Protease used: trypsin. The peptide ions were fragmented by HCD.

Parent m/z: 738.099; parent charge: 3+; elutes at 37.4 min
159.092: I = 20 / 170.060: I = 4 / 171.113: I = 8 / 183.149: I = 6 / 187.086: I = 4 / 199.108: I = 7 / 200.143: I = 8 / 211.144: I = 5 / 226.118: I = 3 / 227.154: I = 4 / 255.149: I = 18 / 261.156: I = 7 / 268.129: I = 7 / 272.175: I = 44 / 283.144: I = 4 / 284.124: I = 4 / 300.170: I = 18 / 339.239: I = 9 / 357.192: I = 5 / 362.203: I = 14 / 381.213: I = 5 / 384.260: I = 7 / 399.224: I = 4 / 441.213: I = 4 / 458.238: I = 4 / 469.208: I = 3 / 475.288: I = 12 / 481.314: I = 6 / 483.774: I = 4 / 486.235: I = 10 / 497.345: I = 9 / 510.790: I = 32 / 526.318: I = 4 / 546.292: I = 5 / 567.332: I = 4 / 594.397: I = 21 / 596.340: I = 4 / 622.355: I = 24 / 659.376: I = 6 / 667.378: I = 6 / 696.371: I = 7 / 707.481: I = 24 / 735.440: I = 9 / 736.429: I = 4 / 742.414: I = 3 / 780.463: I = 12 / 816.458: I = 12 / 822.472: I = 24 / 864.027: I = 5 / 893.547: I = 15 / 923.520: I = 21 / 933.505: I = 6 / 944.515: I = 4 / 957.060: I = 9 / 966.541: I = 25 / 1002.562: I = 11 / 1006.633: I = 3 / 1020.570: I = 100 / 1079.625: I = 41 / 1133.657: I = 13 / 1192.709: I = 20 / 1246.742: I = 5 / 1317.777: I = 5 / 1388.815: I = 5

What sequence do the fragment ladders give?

For precursor m/z 738.099 and charge 3+: neutral mass 2211.275 Da.

y ladder as read from the C-terminus, with water plus a proton (19.018) as the base:
y2 261.156: +242.138 = a gap that could be E + L/I, or K + N
y3 362.203: +101.047 = T
y4 475.288: +113.085 = L/I
y5 622.355: +147.067 = F
y6 735.440: +113.085 = L/I
y7 822.472: +87.032 = S
y8 923.520: +101.048 = T
y9 1020.570: +97.050 = P
y10 1133.657: +113.087 = L/I
y11 1246.742: +113.085 = L/I
y12 1317.777: +71.035 = A
y13 1388.815: +71.038 = A
Last y ion to whole peptide (MH+): 823.47 = a gap of unknown composition

For the b series, read from the N-terminus and start from a proton (1.007):
b2 300.170: +299.163 = a gap that could be L/I + W
b3 357.192: +57.022 = G
b4 486.235: +129.043 = E
b6 696.371: +210.136 = a gap that could be L/I + P
b? 966.541: +270.170 = a gap of unknown composition
b? 1079.625: +113.084 = L/I
b? 1192.709: +113.084 = L/I

Joining the ladders at b 696.371 and y 1388.815: 128.10 = K

That gives [299.163 Da]GE[210.136 Da]KAALLPTSLFLT[242.138 Da]; these steps do not settle the rest. L = Leu or Ile.

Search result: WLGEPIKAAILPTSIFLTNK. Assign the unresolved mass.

- WL: calculated 299.163, observed 299.163
- PI: calculated 210.137, observed 210.136
- NK: calculated 242.138, observed 242.138
Peptide mass: 2211.267 Da (calculated).

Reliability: very strong, 99%
Annotation:
mz,ion
261.16,y_2
362.20,y_3
475.29,y_4
622.36,y_5
735.44,y_6
822.47,y_7
923.52,y_8
1020.57,y_9
510.79,y_9++
1133.66,y_10
567.33,y_10++
1246.74,y_11
1317.78,y_12
1388.82,y_13
864.03,y_16++
957.06,y_18++
300.17,b_2
357.19,b_3
486.24,b_4
696.37,b_6
966.54,b_9
483.77,b_9++
1079.63,b_10
1192.71,b_11
1002.56,y_9-H2O
272.18,a_2
458.24,a_4
171.11,int. LG
183.15,int. PI-CO
199.11,int. PT
211.14,int. PI
284.12,int. GEP
339.24,int. PIK
384.26,int. IKAA
399.22,int. LPTS
481.31,int. PIKAA
546.29,int. PTSIF
594.40,int. PIKAAI
659.38,int. PTSIFL
159.09,imm. W